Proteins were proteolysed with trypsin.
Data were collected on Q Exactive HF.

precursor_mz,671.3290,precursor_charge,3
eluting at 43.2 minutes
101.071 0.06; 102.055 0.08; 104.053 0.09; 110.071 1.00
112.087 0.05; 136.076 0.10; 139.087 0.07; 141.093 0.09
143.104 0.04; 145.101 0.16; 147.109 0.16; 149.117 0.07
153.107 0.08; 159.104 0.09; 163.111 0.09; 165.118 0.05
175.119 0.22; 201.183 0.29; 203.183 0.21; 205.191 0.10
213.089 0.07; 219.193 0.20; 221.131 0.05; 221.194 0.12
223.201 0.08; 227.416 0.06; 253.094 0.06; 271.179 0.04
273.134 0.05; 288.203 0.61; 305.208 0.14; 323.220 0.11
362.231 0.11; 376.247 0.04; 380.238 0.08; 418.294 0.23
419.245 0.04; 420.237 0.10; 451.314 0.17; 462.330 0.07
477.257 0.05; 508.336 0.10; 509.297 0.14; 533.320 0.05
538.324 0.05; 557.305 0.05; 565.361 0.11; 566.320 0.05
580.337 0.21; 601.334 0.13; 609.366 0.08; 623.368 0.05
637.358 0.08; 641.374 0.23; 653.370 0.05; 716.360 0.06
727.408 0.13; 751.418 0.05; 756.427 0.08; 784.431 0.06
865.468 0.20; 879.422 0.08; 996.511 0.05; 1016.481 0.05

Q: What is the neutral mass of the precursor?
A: Take the m/z, subtract 1.00728, multiply what remains by 3, and you get 2010.965 Da.

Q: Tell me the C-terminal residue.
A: The residue is arginine (R).

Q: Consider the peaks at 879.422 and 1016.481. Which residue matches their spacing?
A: Taking the difference yields 137.059, in agreement with histidine (H), residue mass 137.059.

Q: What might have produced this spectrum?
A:
- (+304.21)-LFEGNMHYDTPDIR - 99%

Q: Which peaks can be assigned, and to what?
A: immonium H (110.071) | y2 (288.203) | b1 (418.294) | y1 (175.119) | b5 (865.468) | y5 (601.334) | b2 (565.361) | immonium Y (136.076) | immonium M (104.053) | immonium E (102.055) | y7 (879.422) | y6 (716.360) | b6 (996.511) | b4 (751.418) | immonium R-17 (112.087) | y8 (1016.481) | y2-17 (271.179)

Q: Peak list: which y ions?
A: y1, y2, y5, y6, y7 and y8.

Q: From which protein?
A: Neuropilin-2 (A0A8C2NBM1), residues 640 to 653 (shared; other genes: 4).

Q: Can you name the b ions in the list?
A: b1, b2, b4, b5 and b6.